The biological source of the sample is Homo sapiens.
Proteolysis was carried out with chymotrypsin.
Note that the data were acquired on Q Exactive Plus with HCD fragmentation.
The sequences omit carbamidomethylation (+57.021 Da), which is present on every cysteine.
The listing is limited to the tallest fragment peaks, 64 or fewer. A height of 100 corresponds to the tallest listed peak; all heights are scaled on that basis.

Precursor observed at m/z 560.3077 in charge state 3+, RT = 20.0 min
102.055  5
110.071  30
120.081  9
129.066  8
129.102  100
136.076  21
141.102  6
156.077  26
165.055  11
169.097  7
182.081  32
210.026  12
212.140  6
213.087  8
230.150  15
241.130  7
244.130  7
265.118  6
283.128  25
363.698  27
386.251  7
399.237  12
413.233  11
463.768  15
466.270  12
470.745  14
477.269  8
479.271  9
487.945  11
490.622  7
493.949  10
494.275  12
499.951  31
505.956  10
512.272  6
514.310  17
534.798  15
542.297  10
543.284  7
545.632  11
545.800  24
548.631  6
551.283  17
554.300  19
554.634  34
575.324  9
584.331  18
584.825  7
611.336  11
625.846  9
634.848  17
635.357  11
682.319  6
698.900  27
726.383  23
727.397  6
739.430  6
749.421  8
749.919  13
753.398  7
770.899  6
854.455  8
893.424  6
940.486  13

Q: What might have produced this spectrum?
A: TRKQPDVDKVTKTY
Match confidence: 99%

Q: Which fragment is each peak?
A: 136.08 (immonium Y), 182.08 (y1), 212.14 (int TK-H2O), 213.09 (int PD), 230.15 (int TK), 241.13 (b2-NH3), 244.13 (int DK), 265.12 (y2-H2O), 283.13 (y2), 363.70 (b6++), 386.25 (b3), 413.23 (b7++), 470.75 (b8++), 477.27 (y8++), 512.27 (y4), 514.31 (b4), 534.80 (b9++), 554.30 (parent-H2O+++), 554.63 (parent-NH3+++), 575.32 (b10-H2O++), 584.33 (b10++), 611.34 (y5), 625.85 (b11-H2O++), 634.85 (b11++), 698.90 (b12++), 726.38 (b6), 739.43 (y6), 749.42 (b13++), 749.92 (b13++ isotope), 854.46 (y7), 940.49 (b8)

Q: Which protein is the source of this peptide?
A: Dystonin (DST, Q03001), residues 7084 to 7097.

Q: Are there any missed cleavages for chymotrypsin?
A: None were missed.